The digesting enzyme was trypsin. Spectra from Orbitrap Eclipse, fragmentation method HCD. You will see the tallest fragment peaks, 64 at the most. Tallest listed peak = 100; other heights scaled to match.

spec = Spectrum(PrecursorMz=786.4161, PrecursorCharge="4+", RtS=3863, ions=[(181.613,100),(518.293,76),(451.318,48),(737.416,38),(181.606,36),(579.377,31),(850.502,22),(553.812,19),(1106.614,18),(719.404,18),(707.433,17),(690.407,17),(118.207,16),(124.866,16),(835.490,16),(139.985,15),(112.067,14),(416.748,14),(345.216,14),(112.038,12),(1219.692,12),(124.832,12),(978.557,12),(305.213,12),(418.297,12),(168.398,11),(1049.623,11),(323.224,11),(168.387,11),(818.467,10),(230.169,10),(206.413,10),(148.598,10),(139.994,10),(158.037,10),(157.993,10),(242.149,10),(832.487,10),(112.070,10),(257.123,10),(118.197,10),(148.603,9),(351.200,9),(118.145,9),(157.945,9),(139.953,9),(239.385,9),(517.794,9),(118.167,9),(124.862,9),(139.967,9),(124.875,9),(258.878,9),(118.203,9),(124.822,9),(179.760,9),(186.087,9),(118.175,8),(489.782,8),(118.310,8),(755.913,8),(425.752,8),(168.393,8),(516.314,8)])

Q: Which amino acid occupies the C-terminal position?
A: Residue: lysine (K).

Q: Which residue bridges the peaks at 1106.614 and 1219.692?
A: The match is leucine or isoleucine (L/I): gap 113.078, residue mass 113.084.

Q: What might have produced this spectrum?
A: {"[+304.2071]-IMSTLQGALAQESAC[+57.0215]NNTLQQQK[+304.2071]": "99%"}

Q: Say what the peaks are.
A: y1 = 451.318; b4 = 737.416; y2 = 579.377; b5 = 850.502; b8 = 1106.614; b4-H2O = 719.404; y3 = 707.433; y3-NH3 = 690.407; y4 = 835.490; b9 = 1219.692; b6 = 978.557; intact tag = 305.213; b1 = 418.297; y6 = 1049.623; y4-NH3 = 818.467; int(GAL) = 242.149; b5-H2O = 832.487; int(QGA) = 257.123; y6-H2O++ = 516.314

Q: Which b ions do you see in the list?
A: b1, b4, b5, b6, b8 and b9.